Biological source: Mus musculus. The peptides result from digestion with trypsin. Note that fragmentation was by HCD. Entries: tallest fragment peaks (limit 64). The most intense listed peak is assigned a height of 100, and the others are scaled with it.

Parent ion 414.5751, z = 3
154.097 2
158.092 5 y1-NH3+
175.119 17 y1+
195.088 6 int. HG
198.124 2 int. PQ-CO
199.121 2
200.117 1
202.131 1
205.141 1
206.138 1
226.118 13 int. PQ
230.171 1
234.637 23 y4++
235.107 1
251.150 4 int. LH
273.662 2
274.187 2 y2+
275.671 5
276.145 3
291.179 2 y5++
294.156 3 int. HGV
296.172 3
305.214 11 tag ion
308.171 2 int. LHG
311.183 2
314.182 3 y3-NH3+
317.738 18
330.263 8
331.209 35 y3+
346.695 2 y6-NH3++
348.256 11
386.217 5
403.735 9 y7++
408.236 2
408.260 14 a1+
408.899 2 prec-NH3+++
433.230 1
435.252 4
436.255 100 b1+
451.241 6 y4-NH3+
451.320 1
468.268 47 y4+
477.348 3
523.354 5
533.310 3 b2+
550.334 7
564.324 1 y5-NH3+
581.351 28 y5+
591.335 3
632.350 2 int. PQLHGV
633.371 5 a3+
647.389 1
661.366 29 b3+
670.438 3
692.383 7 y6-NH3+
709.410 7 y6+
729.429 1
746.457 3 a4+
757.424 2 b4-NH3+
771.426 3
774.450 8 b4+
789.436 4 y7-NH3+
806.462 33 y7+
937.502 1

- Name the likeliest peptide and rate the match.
  [+304.2071]-MPQLHGVR
Assignment confidence: 0.99